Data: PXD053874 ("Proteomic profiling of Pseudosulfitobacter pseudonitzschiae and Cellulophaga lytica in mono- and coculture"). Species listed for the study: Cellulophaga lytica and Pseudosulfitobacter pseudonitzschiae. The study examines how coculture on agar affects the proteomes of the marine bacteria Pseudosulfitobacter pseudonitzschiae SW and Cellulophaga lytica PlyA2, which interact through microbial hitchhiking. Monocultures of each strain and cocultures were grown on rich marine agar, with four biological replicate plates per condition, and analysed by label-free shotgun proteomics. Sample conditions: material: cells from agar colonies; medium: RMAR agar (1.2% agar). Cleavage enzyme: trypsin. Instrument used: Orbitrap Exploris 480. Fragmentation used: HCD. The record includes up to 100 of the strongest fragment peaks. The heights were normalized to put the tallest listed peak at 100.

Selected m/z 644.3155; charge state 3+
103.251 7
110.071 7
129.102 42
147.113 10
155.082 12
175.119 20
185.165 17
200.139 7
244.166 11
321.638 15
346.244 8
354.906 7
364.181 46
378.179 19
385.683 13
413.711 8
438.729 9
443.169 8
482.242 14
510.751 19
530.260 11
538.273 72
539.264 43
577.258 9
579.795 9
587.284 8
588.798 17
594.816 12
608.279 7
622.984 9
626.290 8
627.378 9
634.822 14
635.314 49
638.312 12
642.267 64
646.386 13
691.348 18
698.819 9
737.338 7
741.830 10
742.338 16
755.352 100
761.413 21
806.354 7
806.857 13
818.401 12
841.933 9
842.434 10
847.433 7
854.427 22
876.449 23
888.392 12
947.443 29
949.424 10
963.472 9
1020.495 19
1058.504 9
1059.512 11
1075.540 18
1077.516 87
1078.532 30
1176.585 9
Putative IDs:
1) TM[+15.9949]GHAGAIVGGSDDTAQAKK (confidence 0.99)
Modifications: oxidation on M2
Chemical formula: C78H131N25O30S
Error: +1.7 ppm
Explained intensity: 57%
Protein: Succinate--CoA ligase [ADP-forming] subunit alpha (sucD, F0RCP9)
Taxon: Cellulophaga lytica
Measured neutral mass: 1929.925 Da
Residues whose order the peaks leave open: T1-M2, G3-H4, A5-A7, T15-Q17, A18-K19
Peak annotations:
ion	m/z
H immonium	110.071
y1-H2O	129.102
y1	147.113
AK internal	200.139
b7++	321.638
y3	346.244
b8++	378.179
y8++	438.729
b4	443.169
y9++	482.242
y10++	510.751
y11-H2O++	530.260
y11++	539.264
y12-H2O++	579.795
y12++	588.798
prec-CH4SO+++	622.984
prec-H2O+++	638.312
b7	642.267
y6	646.386
b8-CH4SO	691.348
b8-H2O	737.338
b8	755.352
y7	761.413
y18++	841.933
y18++ isotope	842.434
b9	854.427
y8	876.449
y9	963.472
y10	1020.495
y11-H2O	1059.512
y11	1077.516
y12	1176.585
Probably co-isolated: VIKEQLSNNDK (2+), giving y5 577.258, y7 818.401, y8 947.443, y9 1075.540